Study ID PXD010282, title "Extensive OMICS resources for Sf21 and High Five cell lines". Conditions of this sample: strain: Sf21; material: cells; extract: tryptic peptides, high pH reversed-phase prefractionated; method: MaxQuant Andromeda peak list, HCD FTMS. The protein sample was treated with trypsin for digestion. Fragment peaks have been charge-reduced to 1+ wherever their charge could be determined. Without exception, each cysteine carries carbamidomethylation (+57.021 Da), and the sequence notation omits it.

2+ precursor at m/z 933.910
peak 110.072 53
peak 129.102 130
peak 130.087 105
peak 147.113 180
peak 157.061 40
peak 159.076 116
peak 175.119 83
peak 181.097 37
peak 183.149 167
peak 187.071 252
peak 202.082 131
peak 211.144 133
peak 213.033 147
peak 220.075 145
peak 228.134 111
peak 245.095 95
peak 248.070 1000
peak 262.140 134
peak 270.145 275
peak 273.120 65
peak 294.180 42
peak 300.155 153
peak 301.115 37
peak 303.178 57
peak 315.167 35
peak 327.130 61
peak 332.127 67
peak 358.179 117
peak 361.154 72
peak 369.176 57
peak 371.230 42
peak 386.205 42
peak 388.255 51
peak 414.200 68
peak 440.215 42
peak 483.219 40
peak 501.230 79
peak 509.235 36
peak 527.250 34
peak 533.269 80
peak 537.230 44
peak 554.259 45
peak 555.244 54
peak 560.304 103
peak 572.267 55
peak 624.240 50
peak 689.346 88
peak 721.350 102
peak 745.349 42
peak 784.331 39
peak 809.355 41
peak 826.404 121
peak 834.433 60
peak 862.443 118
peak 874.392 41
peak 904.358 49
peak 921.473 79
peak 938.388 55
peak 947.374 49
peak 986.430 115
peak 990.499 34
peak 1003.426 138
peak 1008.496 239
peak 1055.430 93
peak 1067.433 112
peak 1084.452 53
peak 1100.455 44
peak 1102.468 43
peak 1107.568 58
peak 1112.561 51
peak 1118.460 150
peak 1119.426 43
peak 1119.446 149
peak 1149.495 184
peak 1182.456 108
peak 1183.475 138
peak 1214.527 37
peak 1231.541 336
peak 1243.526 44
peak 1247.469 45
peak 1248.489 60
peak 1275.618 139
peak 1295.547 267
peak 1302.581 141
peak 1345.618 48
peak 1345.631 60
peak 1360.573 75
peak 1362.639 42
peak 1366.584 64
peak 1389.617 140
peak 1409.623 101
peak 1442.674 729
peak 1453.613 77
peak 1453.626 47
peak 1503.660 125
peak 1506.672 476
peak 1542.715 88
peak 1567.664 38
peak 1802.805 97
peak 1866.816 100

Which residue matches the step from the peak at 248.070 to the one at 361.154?
Peak-to-peak difference 113.084; matches leucine or isoleucine (L/I), residue mass 113.084.

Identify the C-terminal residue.
K, lysine.

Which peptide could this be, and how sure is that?
* SCIPLM[Oxidation]YCHEGDQIK	99%

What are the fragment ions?
248.070 (b2+), 1442.674 (y12-CH4SO+), 1506.672 (y12+), 1149.495 (y9+), 147.113 (y1+), 220.075 (a2+), 129.102 (y1-H2O+), 826.404 (y7+), 358.179 (int(PLM[Oxidation])), 986.430 (y8+), 130.087 (y1-NH3+), 560.304 (y5+), 1409.623 (y11+), 1866.816 (precursor+), 689.346 (y6+), 361.154 (b3+), 110.072 (immonium H), 388.255 (y3+), 1345.618 (y11-CH4SO+), 1243.526 (b10-CH4SO+), 371.230 (y3-NH3+), 301.115 (int(GDQ))
Probably mixed in: DALNSAIDEEM[Oxidation]ERDDK (2+, m/z 933.90): 187.071 (b2+), 262.140 (y2+), 300.155 (b3+), 414.200 (b4+), 501.230 (b5+), 533.269 (y4+), 572.267 (b6+), 938.388 (y7+), 1067.433 (y8+), 1182.456 (y9+), 1295.547 (y10+), 1366.584 (y11+), 1453.613 (y12+), 1567.664 (y13+)